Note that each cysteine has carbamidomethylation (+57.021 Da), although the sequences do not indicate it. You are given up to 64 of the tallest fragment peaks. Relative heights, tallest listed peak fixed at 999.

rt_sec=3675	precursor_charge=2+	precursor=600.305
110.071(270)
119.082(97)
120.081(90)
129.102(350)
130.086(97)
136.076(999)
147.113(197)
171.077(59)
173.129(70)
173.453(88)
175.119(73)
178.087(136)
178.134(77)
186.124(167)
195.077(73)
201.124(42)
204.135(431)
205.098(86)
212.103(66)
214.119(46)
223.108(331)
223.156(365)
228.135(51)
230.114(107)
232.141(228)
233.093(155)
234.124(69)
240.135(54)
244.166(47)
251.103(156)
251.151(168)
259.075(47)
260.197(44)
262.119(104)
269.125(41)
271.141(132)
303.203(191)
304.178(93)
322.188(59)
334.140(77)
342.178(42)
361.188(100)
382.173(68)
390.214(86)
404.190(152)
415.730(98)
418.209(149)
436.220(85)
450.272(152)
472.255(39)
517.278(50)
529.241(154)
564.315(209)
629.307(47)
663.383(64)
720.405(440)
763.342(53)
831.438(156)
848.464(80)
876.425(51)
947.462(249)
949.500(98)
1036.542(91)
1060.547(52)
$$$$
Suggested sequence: YSTQGVNFVGK
Confidence in the match: 99%
Molecular formula: C54H82N14O17
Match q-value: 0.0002
Taxon: Fusobacterium nucleatum
Identified fragments: 147.113 y1; 204.135 y2; 303.203 y3; 450.272 y4; 564.315 y5; 663.383 y6; 720.405 y7; 848.464 y8; 1036.542 y10; 251.103 b2; 129.102 y1-H2O; 130.086 y1-NH3; 186.124 y2-H2O; 831.438 y8-NH3; 233.093 b2-H2O; 334.140 b3-H2O; 223.108 a2; 212.103 internal TQ-H2O; 214.119 internal VN; 230.114 internal TQ; 234.124 internal NF-CO; 262.119 internal NF; 271.141 internal GVN; 361.188 internal VNF; 418.209 internal GVNF; 120.081 imm(F); 136.076 imm(Y)

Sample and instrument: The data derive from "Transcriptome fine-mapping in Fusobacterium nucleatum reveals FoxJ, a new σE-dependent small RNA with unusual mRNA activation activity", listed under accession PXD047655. The sample under study is from Fusobacterium nucleatum subsp. nucleatum ATCC 23726. Conditions of this sample: strain: ATCC 23726; material: cells; genome: NZ_CP028109.1. The digestion used trypsin. The instrument in this experiment was Orbitrap Fusion; ions were fragmented by HCD.